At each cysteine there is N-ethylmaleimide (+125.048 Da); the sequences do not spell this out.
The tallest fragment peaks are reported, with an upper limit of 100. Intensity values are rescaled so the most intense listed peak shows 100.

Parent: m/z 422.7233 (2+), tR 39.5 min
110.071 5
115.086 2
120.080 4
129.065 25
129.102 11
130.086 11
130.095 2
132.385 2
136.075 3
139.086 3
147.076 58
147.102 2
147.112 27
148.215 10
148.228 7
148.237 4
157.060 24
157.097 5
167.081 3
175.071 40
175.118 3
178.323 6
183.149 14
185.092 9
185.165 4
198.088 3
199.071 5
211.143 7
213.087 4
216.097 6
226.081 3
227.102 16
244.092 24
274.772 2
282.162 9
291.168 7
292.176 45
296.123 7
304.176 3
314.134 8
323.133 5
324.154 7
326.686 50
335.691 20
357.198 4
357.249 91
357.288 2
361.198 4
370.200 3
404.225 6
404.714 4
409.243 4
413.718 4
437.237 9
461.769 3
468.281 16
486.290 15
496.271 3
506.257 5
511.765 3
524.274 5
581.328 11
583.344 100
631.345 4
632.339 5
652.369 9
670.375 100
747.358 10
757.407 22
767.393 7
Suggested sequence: SSSPEPIK
Match confidence: firm, 99%
Modified residues: none | Formula: C36H61N9O14 | Precursor mass error: -2.1 ppm | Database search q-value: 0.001 | Measured neutral mass: 843.432 Da | Peptide ends: one end was not made by the enzyme | Order not shown by the fragments: P6-I7
Assignments:
y1: 147.112
y3: 357.249
y4: 486.290
y5: 583.344
y5²⁺: 292.176
y6: 670.375
y6²⁺: 335.691
y7: 757.407
b2: 175.071
y1-H2O: 129.102
y1-NH3: 130.086
y4-H2O: 468.281
y6-H2O: 652.369
y6-H2O²⁺: 326.686
y7-H2O²⁺: 370.200
b2-H2O: 157.060
b3-H2O: 244.092
a2: 147.076
prec-H2O²⁺: 413.718
SP-CO internal: 157.097
SP-H2O internal: 167.081
PI-CO internal: 183.149
SP internal: 185.092
PI internal: 211.143
PE internal: 227.102
SPE-H2O internal: 296.123
SPE internal: 314.134
PEP internal: 324.154
PEPI internal: 437.237

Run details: Species listed for the study: Yarrowia lipolytica and Rhodotorula toruloides. Recorded for this sample: strain: IFO0880; material: cells; method: label-free data-dependent acquisition, Orbitrap Fusion Lumos. Protease: trypsin. Fragmentation technique: HCD.